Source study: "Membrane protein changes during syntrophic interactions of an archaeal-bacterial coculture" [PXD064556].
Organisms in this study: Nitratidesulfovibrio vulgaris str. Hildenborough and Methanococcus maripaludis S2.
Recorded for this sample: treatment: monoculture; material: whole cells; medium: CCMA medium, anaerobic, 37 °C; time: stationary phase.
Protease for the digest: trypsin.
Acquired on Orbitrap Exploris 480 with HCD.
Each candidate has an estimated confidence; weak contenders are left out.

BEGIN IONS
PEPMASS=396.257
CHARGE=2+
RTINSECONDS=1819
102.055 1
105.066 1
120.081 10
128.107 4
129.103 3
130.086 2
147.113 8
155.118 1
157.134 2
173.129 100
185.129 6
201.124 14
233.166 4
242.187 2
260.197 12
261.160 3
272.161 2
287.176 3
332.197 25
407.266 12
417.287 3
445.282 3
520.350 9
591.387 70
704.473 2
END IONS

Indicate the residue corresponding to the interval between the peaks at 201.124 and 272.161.
Taking the difference yields 71.037, in agreement with alanine (A), residue mass 71.037.

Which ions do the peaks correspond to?
147.113,y1+ +K
260.197,y2+ +I
407.266,y3+ +F
520.350,y4+ +L
591.387,y5+ +A
704.473,y6+ +I
201.124,b2+ +SI
272.161,b3+ +A
129.103,y1-H2O+
130.086,y1-NH3+
242.187,y2-H2O+
173.129,a2+
157.134,int IA-CO
185.129,int IA
233.166,int LF-CO
261.160,int LF
332.197,int ALF
445.282,int IALF
120.081,imm. F

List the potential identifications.
SIALFIK, probability 0.99

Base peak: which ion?
m/z 173.129 is identified as a2+, representing the first 2 residues (SI), charge 1+, minus CO.

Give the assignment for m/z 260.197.
m/z 260.197: y2+, the last 2 residues (IK), charge 1+.

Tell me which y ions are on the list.
y1, y2, y3, y4, y5 and y6.

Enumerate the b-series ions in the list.
b2 and b3.